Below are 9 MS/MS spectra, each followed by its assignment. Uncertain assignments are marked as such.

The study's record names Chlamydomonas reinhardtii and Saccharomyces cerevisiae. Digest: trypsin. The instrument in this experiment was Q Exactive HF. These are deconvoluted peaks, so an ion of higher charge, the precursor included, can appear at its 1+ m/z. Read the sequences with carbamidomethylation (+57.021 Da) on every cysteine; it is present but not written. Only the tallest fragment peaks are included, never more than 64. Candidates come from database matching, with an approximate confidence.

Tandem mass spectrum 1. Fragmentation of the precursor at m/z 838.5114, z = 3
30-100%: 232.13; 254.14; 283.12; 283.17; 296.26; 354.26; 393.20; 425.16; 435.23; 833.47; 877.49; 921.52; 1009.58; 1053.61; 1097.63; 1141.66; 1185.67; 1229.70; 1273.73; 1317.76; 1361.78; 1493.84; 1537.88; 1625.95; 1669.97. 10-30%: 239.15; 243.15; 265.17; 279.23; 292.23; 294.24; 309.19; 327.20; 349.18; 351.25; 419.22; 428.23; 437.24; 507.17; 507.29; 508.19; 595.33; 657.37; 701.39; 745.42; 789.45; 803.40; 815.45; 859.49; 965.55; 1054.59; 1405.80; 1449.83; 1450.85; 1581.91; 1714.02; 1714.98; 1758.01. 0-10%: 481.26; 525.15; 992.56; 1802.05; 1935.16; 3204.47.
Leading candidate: ERFTKVEALGSLISLLGVVLIVR isolated at M+1 (50%)
Labelled peaks:
481.26 → b8++
657.37 → b12-H2O++
1758.01 → b16+

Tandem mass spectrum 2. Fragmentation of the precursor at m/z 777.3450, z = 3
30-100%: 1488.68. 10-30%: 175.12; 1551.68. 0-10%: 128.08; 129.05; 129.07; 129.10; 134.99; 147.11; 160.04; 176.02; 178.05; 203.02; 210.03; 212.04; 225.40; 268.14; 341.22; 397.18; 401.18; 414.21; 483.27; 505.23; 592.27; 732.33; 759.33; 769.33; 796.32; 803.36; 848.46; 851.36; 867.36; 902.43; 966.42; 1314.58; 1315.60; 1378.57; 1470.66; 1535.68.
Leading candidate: no peptide assigned

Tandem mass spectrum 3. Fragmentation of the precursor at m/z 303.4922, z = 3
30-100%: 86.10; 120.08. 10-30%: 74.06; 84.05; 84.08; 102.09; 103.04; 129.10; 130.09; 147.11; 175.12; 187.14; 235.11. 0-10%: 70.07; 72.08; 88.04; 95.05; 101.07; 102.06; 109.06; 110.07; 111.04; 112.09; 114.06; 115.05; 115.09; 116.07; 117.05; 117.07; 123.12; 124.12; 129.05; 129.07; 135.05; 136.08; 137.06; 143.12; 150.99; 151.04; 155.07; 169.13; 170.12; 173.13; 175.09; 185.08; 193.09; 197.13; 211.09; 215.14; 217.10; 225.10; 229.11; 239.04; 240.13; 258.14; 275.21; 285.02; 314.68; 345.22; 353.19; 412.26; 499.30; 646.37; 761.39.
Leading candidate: FDFSHKK (95%)
Chemical formula: C43H61N11O11 | Matched intensity: 50% | Backbone bonds with an ion: 6 of 6 | Organism: Saccharomyces cerevisiae
Labelled peaks:
74.06 → y1++
84.08 → K-NH3 immonium
88.04 → D immonium
110.07 → H immonium
120.08 → F immonium
129.10 → y1-H2O+
130.09 → y1-NH3+
147.11 → y1+
235.11 → a2+
275.21 → y2+
314.68 → y5-H2O++
353.19 → int(SHK)
412.26 → y3+
499.30 → y4+
646.37 → y5+
761.39 → y6+

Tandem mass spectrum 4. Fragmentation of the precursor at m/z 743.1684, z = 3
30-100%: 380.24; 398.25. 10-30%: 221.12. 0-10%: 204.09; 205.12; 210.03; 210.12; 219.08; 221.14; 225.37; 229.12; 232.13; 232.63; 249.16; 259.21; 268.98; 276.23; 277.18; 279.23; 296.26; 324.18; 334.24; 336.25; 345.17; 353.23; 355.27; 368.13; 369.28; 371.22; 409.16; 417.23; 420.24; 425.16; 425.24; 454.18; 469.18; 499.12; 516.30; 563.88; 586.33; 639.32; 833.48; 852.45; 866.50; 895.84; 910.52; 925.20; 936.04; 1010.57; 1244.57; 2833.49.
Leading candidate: not identified

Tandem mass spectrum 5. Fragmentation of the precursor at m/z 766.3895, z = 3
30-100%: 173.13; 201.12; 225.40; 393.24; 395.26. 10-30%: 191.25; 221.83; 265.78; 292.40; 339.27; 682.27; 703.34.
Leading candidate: unassigned

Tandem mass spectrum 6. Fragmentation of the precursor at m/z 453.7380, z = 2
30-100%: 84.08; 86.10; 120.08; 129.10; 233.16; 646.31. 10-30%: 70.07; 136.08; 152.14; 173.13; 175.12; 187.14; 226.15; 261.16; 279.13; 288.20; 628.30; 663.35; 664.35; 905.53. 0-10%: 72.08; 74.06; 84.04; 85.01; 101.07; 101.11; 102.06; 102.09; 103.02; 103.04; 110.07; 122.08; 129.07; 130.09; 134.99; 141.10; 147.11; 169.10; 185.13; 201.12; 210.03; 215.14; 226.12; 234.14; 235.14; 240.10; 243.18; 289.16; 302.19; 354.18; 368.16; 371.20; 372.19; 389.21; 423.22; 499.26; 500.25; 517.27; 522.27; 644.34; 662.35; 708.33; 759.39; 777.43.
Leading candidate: FLEQQNK (90%)
Chemical formula: C40H63N11O13 | Matched intensity: 58% | Backbone bonds with an ion: 6 of 6
Labelled peaks:
84.04 → E-H2O immonium
84.08 → K-NH3 immonium
86.10 → L/I immonium
101.07 → Q immonium
101.11 → K immonium
102.06 → E immonium
120.08 → F immonium
129.10 → y1-H2O+
130.09 → y1-NH3+
147.11 → y1+
233.16 → a2+
261.16 → b2+
371.20 → y6-H2O++
372.19 → b3-H2O+
389.21 → y3+
499.26 → y4-H2O+
500.25 → b4-H2O+
517.27 → y4+
628.30 → b5-H2O+
646.31 → b5+
759.39 → y6+

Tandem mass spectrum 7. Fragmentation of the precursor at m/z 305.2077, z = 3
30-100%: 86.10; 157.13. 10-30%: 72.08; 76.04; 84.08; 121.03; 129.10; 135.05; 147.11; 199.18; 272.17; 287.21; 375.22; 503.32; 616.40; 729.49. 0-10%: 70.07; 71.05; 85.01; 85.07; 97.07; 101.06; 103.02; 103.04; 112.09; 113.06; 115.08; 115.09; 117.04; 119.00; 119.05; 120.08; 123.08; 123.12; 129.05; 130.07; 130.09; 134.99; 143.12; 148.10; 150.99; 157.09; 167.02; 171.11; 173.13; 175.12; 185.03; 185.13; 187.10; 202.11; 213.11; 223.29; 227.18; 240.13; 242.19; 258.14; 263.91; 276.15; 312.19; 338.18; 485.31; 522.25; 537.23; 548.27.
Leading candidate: ALLLKVEK (98%)
Chemical formula: C43H80N10O11 | Matched intensity: 61% | Backbone bonds with an ion: 6 of 7 | Organism: Saccharomyces cerevisiae
Labelled peaks:
72.08 → V immonium
84.08 → K-NH3 immonium
86.10 → L/I immonium
129.10 → y1-H2O+
130.07 → y2-NH3++
130.09 → y1-NH3+
147.11 → y1+
157.13 → a2+
185.13 → b2+
199.18 → int(LL-CO)
227.18 → int(LL)
242.19 → int(LK)
258.14 → y2-H2O+
276.15 → y2+
375.22 → y3+
485.31 → y4-H2O+
503.32 → y4+
616.40 → y5+
729.49 → y6+

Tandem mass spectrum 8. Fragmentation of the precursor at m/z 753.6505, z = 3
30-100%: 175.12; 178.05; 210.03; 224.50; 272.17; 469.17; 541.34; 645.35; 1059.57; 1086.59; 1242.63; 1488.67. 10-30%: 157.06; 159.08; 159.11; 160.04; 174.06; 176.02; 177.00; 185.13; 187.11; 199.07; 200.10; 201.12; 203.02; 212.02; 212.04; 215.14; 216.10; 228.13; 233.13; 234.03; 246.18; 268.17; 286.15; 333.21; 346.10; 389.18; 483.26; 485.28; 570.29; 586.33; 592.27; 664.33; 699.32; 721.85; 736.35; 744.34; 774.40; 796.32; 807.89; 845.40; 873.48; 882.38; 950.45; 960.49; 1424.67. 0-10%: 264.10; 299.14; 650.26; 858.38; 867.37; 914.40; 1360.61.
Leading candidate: no confident match

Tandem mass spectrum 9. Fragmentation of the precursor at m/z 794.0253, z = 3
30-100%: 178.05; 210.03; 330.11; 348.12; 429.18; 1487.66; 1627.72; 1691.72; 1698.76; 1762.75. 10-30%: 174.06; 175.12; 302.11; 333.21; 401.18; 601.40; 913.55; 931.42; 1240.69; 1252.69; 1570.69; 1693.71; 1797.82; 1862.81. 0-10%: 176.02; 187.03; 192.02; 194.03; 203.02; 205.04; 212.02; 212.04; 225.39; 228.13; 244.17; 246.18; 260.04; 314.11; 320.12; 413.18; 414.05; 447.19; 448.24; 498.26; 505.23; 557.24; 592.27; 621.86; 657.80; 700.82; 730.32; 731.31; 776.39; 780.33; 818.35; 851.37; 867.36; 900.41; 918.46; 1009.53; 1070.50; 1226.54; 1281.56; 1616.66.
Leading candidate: no reliable match